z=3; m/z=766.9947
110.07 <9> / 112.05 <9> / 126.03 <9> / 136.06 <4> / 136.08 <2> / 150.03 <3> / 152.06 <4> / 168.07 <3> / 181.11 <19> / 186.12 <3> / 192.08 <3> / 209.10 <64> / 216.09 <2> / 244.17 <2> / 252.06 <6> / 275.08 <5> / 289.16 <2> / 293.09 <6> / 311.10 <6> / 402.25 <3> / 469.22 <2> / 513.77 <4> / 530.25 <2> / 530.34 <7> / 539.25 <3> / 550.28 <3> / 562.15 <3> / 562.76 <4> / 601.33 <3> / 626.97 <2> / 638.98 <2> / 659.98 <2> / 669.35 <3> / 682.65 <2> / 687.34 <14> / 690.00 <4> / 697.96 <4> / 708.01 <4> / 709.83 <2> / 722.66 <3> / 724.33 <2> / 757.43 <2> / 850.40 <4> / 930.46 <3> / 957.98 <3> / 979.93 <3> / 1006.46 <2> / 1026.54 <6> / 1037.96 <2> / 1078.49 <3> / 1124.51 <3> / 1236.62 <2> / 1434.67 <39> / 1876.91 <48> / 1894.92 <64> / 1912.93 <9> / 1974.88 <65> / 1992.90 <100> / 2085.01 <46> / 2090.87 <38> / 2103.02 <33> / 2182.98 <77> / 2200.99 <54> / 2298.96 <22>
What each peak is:
289.16 → y2 +NR
402.25 → y3 +L
530.34 → y4 +K
1124.51 → y9
562.76 → y9^2
2090.87 → y17
209.10 → b2 +HA
550.28 → b5 +PPF
687.34 → b6 +H
850.40 → b7 +Y
469.22 → b8^2 +S
1026.54 → y9-H3PO4
513.77 → y9-H3PO4^2
1992.90 → y17-H3PO4
1006.46 → b9-H3PO4
539.25 → b10-H3PO4^2
181.11 → a2
2298.96 → p
110.07 → immonium H
136.08 → immonium Y
Proposed sequence: HAPPFHYSS[Phospho]APNS[Phospho]TDKLNR (55%); HAPPFHYSS[Phospho]APNST[Phospho]DKLNR (30%); HAPPFHYS[Phospho]SAPNS[Phospho]TDKLNR (10%)
The site of the modification is ambiguous.

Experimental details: Organism(s): Exaiptasia diaphana. Sample conditions: material: whole anemones; extract: TiO2 phosphopeptide enrichment after high pH fractionation. The enzyme used for digestion was trypsin. Multiply charged fragments may be listed at their singly charged m/z, since the data were charge-deconvoluted.